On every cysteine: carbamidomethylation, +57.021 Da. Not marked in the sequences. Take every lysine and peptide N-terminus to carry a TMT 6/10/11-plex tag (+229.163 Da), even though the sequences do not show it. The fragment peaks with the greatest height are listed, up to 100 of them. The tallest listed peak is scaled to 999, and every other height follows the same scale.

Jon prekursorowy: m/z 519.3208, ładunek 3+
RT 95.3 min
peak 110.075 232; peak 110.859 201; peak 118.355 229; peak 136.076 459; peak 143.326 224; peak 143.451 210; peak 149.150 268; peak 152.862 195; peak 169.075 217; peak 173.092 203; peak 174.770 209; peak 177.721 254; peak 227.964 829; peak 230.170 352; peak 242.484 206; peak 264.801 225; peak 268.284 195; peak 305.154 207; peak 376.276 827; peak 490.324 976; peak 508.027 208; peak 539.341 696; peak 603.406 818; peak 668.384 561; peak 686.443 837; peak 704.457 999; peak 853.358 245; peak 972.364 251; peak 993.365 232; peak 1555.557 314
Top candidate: FLLTLAEYK
Posterior probability: 0.99
Other possibilities: none found
Modifications: only the fixed ones | Molecular formula: C70[13C]8H124N12[15N]2O18 | Calculated monoisotopic mass: 1554.9427 Da | Protein match: 26S proteasome non-ATPase regulatory subunit 6 (Rpn7, Q9V3G7) | Taxon: Drosophila melanogaster | Precursor neutral mass: 1554.941 Da
Fragment annotation: immonium Y at 136.08 | cleaved tag at 230.17 | y_1 at 376.28 | b_2 at 490.32 | y_2 at 539.34 | b_3 at 603.41 | y_3 at 668.38 | b_4-H2O at 686.44 | b_4 at 704.46

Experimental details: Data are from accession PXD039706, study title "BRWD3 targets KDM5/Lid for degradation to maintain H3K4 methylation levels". Sample from Drosophila melanogaster. The sample: material: embryos; time: 18-24 h after egg laying; extract: anti-HA immunoprecipitation; mixed conditions: BRWD3-HA IP and Oregon-R control IP, 3 replicates each. The protease here was trypsin. Fragmentation was carried out by HCD, with Orbitrap Fusion as the instrument.